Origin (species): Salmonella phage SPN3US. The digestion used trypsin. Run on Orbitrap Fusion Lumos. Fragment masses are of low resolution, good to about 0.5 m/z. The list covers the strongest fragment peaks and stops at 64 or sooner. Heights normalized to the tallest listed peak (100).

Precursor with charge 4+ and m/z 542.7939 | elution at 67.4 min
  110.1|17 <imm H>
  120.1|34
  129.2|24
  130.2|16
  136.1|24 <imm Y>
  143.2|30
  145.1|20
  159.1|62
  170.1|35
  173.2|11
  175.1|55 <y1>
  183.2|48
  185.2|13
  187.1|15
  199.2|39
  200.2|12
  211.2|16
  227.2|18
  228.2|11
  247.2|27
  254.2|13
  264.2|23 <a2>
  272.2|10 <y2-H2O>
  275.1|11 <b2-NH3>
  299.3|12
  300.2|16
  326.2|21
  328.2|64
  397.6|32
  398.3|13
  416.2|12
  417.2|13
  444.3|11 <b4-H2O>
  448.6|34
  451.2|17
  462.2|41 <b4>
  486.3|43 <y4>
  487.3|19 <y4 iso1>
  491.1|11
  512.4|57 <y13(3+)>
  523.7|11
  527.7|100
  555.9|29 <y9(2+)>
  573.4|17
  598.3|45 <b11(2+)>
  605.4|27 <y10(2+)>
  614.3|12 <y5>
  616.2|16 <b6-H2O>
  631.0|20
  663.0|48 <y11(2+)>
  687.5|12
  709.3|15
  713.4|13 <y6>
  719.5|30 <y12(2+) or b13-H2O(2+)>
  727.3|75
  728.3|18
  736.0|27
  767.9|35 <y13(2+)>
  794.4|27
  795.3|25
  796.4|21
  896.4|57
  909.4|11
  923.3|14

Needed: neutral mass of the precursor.
M = (m/z − 1.00728) × 4 = 2167.146 Da.

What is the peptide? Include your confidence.
QYGITAPIDVHLM[Oxidation]VKPVDR
Estimated confidence: firm